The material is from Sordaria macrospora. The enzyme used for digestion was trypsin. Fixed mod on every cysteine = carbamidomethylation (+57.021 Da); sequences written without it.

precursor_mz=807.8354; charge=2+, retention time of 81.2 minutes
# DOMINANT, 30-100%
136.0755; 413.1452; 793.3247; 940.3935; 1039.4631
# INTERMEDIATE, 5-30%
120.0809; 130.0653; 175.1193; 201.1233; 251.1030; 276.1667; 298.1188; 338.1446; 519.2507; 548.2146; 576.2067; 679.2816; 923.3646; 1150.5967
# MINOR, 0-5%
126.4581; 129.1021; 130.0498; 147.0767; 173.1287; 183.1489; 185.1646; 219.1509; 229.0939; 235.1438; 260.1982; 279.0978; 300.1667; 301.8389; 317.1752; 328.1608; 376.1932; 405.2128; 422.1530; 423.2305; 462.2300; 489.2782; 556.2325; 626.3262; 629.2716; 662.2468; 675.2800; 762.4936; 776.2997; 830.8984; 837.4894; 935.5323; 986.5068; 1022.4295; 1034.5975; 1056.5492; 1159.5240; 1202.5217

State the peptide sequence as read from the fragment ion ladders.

The precursor at m/z 807.8354 with charge 2+ has a neutral mass of 1613.656 Da.

y ions read from the C-terminal end; the starting point is water plus a proton (19.018):
y1 175.1193: +156.1015 = R
y2 276.1667: +101.0474 = T
y3 405.2128: +129.0461 = E
y4 462.2300: +57.0172 = G
y5 519.2507: +57.0207 = G
y6 679.2816: +160.0309 = C(+57.02)
y7 793.3247: +114.0431 = N
y8 940.3935: +147.0688 = F
y9 1039.4631: +99.0696 = V
y10 1202.5217: +163.0586 = Y
Delta mass, final y ion to intact peptide (MH+): 412.14 = a gap, left open

b series, read from the N-terminus, starting from a proton (1.007):
b? 298.1188: +297.1115 = a gap, left open
b? 413.1452: +115.0264 = D
b? 576.2067: +163.0615 = Y
b? 675.2800: +99.0733 = V

Combined: [297.1115]DYVFNCGGETR. These steps give only the mass of each gap.

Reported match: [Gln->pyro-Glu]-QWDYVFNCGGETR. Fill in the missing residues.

297.1115 = [Gln->pyro-Glu]-QW (calculated 297.111)
The whole peptide comes to 1613.657 Da, against 1613.656 measured.

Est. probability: 99%
Peaks accounted for: imm. F 120.0809; imm. Y 136.0755; y1 175.1193; int. DY-CO 251.1030; y2 276.1667; int. DY 279.0978; b2 298.1188; y3 405.2128; b3 413.1452; y4 462.2300; y5 519.2507; a4 548.2146; b4 576.2067; b5 675.2800; y6 679.2816; y7-NH3 776.2997; y7 793.3247; y8-NH3 923.3646; y8 940.3935; y9-NH3 1022.4295; y9 1039.4631; y10 1202.5217
Apparently also in the isolation window: LLDHFPLVVWQTGSGTQSNMNANEVISNR [z=4] - y3 376.1932; y4 489.2782; b5 626.3262; b8 935.5323; b9 1034.5975